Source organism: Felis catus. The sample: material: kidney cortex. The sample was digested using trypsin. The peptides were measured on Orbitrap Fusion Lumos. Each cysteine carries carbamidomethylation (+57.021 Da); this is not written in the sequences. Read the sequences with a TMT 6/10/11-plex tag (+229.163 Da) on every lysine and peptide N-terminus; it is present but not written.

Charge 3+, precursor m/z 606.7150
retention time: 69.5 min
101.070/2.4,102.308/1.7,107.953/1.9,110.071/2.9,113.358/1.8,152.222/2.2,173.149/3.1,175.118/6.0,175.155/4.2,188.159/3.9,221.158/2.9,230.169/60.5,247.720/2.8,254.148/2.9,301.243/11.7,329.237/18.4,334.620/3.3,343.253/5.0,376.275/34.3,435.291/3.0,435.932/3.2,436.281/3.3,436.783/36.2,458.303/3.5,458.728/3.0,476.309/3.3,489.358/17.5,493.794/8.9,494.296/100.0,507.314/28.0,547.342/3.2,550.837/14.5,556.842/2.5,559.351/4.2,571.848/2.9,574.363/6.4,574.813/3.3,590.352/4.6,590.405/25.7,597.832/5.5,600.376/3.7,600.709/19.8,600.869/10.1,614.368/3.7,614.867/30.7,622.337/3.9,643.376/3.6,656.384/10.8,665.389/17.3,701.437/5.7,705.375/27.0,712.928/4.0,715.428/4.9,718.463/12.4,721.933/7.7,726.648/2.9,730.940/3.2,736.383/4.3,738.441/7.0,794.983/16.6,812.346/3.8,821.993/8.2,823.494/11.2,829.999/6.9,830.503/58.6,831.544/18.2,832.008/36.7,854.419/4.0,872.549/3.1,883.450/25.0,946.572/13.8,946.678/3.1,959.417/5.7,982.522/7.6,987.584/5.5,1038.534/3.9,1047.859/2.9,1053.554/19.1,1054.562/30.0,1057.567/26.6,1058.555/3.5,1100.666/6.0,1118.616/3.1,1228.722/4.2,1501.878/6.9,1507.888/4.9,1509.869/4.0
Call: LKGDDLQTIK (99%)
PTMs: only the fixed ones
Formula: C73[13C]12H147N16[15N]3O23
Monoisotopic mass: 1817.1231 Da
Error: +0.0 ppm
Share of listed intensity explained: 47%
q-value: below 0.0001
From protein: RRM domain-containing protein (HNRNPC, A0ABI7XH28)
Location: 189-198
Species: Felis catus
Residues whose order the peaks leave open: G3-D4
Explained peaks:
ion	m/z
b5²⁺	494.296
whole tag	230.169
b4²⁺	436.783
y1	376.275
b7²⁺	614.867
y3	590.405
prec-H2O³⁺	600.709
y5	831.544
y2	489.358
b8²⁺	665.389
b6²⁺	550.837
y6	946.572
y4	718.463
b8-H2O²⁺	656.384
b9²⁺	721.933
y9²⁺	738.441
b6	1100.666
y4-NH3	701.437
b5	987.584
b1	343.253
b7	1228.722
b9-H2O²⁺	712.928
y8	1118.616
b4	872.549
immonium Q	101.070